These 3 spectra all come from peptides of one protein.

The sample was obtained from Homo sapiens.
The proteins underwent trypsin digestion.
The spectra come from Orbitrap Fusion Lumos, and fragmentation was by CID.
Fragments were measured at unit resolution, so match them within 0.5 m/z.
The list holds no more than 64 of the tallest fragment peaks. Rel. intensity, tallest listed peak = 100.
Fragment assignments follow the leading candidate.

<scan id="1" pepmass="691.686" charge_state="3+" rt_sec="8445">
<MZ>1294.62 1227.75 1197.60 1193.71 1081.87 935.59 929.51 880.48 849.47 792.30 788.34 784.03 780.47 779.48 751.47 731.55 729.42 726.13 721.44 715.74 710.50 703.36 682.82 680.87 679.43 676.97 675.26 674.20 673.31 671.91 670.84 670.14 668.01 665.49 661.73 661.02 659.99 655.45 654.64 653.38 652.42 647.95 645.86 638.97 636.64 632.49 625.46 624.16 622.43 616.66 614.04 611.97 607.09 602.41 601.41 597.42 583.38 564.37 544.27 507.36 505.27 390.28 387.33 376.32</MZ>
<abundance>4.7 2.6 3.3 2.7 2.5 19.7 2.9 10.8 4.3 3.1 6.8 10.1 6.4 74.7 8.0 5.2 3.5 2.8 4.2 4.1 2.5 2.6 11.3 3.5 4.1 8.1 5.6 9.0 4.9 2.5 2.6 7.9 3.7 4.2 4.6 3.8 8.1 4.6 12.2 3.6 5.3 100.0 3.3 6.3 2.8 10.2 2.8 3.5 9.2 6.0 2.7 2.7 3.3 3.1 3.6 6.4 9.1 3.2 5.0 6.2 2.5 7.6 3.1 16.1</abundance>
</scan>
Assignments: 376.32 (y1 +K[+229.1629]) | 507.36 (y2 +M) | 622.43 (y3 +D) | 751.47 (y4 +E) | 880.48 (y5 +E) | 1197.60 (y8 +PGY) | 1294.62 (y9 +P) | 647.95 (y9++) | 721.44 (y10++ +M[+15.9949]) | 632.49 (b4) | 779.48 (b5 +M[+15.9949]) | 1193.71 (b9) | 597.42 (b9++) | 784.03 (b12++ +EED) | 849.47 (b13++ +M) | 780.47 (b5 iso1)
Plausible peptides: {"[+229.1629]-ALAFM[+15.9949]PPGYEEDMK[+229.1629]": "firm"}

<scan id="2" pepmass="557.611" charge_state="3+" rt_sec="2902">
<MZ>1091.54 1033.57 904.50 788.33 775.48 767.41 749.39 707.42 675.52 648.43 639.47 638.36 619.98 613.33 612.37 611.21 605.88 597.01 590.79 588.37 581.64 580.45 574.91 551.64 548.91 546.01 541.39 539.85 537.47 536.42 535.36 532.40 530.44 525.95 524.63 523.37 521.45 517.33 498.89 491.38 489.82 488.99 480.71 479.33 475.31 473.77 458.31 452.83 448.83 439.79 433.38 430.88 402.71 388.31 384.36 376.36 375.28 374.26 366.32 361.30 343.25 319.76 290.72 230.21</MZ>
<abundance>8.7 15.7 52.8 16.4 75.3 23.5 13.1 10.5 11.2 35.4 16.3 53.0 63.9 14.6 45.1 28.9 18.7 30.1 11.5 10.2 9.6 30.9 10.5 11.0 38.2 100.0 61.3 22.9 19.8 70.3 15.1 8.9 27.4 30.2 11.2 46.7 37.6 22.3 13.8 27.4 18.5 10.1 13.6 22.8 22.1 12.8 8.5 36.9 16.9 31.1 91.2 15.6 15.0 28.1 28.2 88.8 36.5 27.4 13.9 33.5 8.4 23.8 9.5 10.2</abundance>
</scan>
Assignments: 376.36 (y1 +K[+229.1629]) | 523.37 (y2 +M[+15.9949]) | 638.36 (y3 +D) | 319.76 (y3++) | 767.41 (y4 +E) | 384.36 (y4++) | 448.83 (y5++ +E) | 530.44 (y6++ +Y) | 361.30 (b1 +[+229.1629]-M) | 458.31 (b2 +P) | 612.37 (b4 +PG) | 775.48 (b5 +Y) | 388.31 (b5++) | 904.50 (b6 +E) | 452.83 (b6++) | 1033.57 (b7 +E) | 517.33 (b7++) | 574.91 (b8++ +D) | 648.43 (b9++ +M[+15.9949]) | 749.39 (y4-H2O) | 551.64 (prec-H2O+++) | 613.33 (b4 iso1) | 639.47 (y3 iso1)
Plausible peptides: {"[+229.1629]-MPPGYEEDM[+15.9949]K[+229.1629]": "firm"}

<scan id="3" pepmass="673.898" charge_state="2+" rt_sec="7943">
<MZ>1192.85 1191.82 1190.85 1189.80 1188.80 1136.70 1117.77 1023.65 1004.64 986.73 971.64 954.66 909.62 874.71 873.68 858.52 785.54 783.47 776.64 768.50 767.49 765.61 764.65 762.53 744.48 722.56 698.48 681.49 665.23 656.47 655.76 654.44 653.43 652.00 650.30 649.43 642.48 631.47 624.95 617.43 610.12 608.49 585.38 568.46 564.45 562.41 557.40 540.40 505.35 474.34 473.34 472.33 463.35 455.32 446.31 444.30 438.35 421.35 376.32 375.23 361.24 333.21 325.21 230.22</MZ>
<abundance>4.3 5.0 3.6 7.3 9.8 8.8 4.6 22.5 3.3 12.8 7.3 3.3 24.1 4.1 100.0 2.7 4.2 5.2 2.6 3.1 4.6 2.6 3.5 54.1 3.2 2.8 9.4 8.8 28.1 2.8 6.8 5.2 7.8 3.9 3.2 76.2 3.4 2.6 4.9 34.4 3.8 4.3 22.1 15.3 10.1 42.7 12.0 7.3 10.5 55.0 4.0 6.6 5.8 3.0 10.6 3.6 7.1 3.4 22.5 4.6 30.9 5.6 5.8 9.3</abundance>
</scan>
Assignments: 376.32 (y1 +K[+229.1629]) | 505.35 (y2 +E) | 562.41 (y3 +G) | 649.43 (y4 +S) | 762.53 (y5 +L) | 909.62 (y6 +F) | 455.32 (y6++) | 1023.65 (y7 +N) | 1136.70 (y8 +L) | 617.43 (y9++ +P) | 438.35 (b4) | 585.38 (b5 +F) | 698.48 (b6 +L) | 785.54 (b7 +S) | 971.64 (b9 +GE) | 631.47 (y4-H2O) | 744.48 (y5-H2O) | 446.31 (y6-H2O++) | 421.35 (b4-NH3) | 568.46 (b5-NH3) | 681.49 (b6-NH3) | 767.49 (b7-H2O) | 557.40 (a5) | 665.23 (prec-H2O++) | 650.30 (y4 iso1)
Plausible peptides: {"LPLNFLSGEK[+229.1629]": "firm"}

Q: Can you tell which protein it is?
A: N-alpha-acetyltransferase 15, NatA auxiliary subunit (NAA15, Q9BXJ9).

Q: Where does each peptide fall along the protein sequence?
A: LPLNFLSGEK (296-305), ALAFMPPGYEEDMK (835-848), MPPGYEEDMK (839-848).

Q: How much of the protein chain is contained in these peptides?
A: They cover 3% of the protein, 24 of its 866 residues.